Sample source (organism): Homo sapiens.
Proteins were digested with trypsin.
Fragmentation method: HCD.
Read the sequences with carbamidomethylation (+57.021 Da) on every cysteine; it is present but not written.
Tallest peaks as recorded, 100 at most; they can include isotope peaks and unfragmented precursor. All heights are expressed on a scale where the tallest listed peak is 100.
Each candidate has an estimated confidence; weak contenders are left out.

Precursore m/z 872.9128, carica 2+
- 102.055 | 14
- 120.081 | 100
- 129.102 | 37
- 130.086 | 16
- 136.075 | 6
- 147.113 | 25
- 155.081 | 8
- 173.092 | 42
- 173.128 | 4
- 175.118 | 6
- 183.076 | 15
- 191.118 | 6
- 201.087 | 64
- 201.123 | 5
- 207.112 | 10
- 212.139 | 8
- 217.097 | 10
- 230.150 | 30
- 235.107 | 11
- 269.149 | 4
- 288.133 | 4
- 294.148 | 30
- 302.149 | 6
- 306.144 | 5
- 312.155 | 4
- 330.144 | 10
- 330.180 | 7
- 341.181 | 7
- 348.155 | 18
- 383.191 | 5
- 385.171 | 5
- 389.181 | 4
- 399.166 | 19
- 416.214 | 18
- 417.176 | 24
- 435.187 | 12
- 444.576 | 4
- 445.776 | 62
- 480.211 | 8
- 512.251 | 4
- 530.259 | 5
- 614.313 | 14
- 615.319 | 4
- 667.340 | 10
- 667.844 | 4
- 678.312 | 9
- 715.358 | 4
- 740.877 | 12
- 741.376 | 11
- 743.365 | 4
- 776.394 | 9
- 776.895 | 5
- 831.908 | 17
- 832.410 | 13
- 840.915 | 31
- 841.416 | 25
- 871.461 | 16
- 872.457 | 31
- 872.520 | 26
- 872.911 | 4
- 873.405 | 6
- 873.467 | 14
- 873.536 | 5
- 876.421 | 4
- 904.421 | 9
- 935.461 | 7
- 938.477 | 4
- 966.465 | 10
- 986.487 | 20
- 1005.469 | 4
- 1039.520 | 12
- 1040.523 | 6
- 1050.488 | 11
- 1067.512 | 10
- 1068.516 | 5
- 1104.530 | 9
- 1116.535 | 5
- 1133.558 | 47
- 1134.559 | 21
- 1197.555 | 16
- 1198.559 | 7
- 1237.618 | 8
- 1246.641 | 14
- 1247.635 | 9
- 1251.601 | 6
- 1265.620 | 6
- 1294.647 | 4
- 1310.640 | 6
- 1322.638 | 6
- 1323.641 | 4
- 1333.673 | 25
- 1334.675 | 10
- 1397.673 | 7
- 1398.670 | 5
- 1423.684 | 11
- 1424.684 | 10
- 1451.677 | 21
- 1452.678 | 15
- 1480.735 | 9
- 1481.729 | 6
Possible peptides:
* EAFSLFDRTPTGEM(ox)K - 99%
Modified residues: oxidation on M14
Chemical formula: C76H117N19O26S
Calculated monoisotopic mass: 1743.8138 Da
Backbone bonds with an ion: 12 of 14
From protein: Myosin light chain 4 (MYL4, P12829)
Position in protein: 58-72
Species: Homo sapiens
Precursor neutral mass: 1743.811 Da
Peak labels: 102.055 a1, 120.081 immonium F, 129.102 y1-H2O, 130.086 y1-NH3, 147.113 y1, 173.092 a2, 173.128 internal SL-CO, 183.076 b2-H2O, 201.087 b2, 201.123 internal SL, 207.112 internal FS-CO, 217.097 internal FS-H2O, 230.150 y2-CH4SO, 235.107 internal FS, 288.133 internal AFS-H2O, 294.148 y2, 306.144 internal AFS, 330.144 b3-H2O, 348.155 b3, 385.171 internal PTGE, 416.214 y4-CH4SO, 417.176 b4-H2O, 435.187 b4, 480.211 y4, 530.259 b5-H2O, 614.313 y6-CH4SO, 615.319 y6-CH4SO+i, 678.312 y6, 715.358 y7-CH4SO, 840.915 precursor-CH4SO^2, 841.416 precursor-CH4SO^2+i, 871.461 y8-CH4SO, 872.911 precursor^2, 873.405 precursor^2+i, 935.461 y8, 938.477 a8, 966.465 b8, 986.487 y9-CH4SO, 1039.520 a9, 1040.523 a9+i, 1050.488 y9, 1067.512 b9, 1068.516 b9+i, 1133.558 y10-CH4SO, 1134.559 y10-CH4SO+i, 1197.555 y10, 1198.559 y10+i, 1237.618 a11, 1246.641 y11-CH4SO, 1247.635 y11-CH4SO+i, 1265.620 b11, 1294.647 a12, 1310.640 y11, 1322.638 b12, 1323.641 b12+i, 1333.673 y12-CH4SO, 1334.675 y12-CH4SO+i, 1397.673 y12, 1398.670 y12+i, 1423.684 a13, 1424.684 a13+i, 1451.677 b13, 1452.678 b13+i, 1480.735 y13-CH4SO, 1481.729 y13-CH4SO+i